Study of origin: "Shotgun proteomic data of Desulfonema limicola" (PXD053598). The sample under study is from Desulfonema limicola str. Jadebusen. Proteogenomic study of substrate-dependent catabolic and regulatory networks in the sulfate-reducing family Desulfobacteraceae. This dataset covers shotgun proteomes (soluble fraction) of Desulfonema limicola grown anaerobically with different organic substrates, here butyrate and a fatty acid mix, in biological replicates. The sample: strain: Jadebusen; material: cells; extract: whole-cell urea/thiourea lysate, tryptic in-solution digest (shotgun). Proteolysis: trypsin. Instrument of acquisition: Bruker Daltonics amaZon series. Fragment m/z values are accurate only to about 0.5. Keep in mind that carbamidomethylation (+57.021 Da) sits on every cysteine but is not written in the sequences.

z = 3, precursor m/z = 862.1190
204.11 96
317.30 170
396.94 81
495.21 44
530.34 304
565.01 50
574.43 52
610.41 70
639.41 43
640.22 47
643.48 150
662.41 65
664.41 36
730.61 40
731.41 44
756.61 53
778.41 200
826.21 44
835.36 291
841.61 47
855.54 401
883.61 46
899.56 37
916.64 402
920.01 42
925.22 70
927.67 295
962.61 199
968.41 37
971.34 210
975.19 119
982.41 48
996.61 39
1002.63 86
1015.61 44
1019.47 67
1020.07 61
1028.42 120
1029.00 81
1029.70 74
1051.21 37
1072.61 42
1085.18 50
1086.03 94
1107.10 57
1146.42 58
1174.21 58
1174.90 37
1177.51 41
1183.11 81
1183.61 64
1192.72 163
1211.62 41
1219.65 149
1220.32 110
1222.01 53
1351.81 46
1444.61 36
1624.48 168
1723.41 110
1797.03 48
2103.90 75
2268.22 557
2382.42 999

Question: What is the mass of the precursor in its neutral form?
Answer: 2583.335 Da; that is (m/z − 1.00728) times 3.

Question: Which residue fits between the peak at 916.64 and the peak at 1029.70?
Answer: That is a gap of 113.06, so it matches leucine or isoleucine (L/I) (residue mass 113.08).

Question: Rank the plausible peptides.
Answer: DVLRPLGENEFWVIGESLNVIGK (confident)

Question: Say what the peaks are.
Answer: {"204.11": "y2", "317.30": "y3", "530.34": "y5", "643.48": "y6", "730.61": "y7", "916.64": "y9", "1029.70": "y10", "565.01": "y11^2", "731.41": "y13^2", "1002.63": "y18^2", "1051.21": "y19^2", "778.41": "b13^2", "835.36": "b14^2", "971.34": "b17^2", "1028.42": "b18^2", "1085.18": "b19^2", "2268.22": "b20", "1219.65": "b22^2", "841.61": "y8-18", "899.56": "y9-17", "826.21": "b14-18^2", "962.61": "b17-18^2"}

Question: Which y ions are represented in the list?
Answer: y2, y3, y5, y6, y7, y9, y10, y11, y13, y18 and y19.

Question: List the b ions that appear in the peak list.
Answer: b13, b14, b17, b18, b19, b20 and b22.